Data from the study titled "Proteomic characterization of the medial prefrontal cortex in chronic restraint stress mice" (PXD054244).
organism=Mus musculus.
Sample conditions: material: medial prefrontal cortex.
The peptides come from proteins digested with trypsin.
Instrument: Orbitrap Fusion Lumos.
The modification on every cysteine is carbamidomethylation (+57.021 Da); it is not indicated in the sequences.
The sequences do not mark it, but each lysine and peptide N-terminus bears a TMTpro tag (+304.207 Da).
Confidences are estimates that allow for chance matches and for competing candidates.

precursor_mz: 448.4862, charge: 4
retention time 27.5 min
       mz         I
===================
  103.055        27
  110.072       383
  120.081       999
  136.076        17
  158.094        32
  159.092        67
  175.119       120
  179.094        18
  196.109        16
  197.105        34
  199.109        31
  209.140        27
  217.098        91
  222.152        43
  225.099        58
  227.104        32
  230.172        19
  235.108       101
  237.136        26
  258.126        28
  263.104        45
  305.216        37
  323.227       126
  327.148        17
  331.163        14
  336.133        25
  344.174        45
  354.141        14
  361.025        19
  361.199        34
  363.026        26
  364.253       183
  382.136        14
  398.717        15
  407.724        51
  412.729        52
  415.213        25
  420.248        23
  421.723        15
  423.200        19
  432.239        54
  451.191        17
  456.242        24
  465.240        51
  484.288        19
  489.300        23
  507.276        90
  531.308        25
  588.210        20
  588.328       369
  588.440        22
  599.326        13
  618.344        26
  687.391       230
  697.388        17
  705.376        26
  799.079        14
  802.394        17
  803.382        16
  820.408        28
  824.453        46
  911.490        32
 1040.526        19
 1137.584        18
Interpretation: FDSPESHVGVAWR
Assignment confidence: secure
Calculated mass: 1789.9072 Da | Cleavages seen: 10 of 12 | From protein: Cystathionine beta-synthase (Cbs, Q91WT9) | Taxon: Mus musculus | Observed mass: 1789.916 Da
Assignments: 110.072 [imm(H)], 120.081 [imm(F)], 158.094 [y1-NH3], 159.092 [imm(W)], 175.119 [y1], 197.105 [int(SH-CO)], 199.109 [int(PE-CO)], 209.140 [int(HV-CO)], 225.099 [int(SH)], 227.104 [int(PE)], 237.136 [int(HV)], 258.126 [int(AW)], 305.216 [intact tag], 336.133 [int(ESH-H2O)], 344.174 [y2-NH3], 354.141 [int(ESH)], 361.199 [y2], 412.729 [y7(2+)], 415.213 [y3-NH3], 432.239 [y3], 456.242 [y8(2+)], 531.308 [y4], 588.328 [y5], 687.391 [y6], 824.453 [y7], 911.490 [y8], 1040.526 [y9], 1137.584 [y10]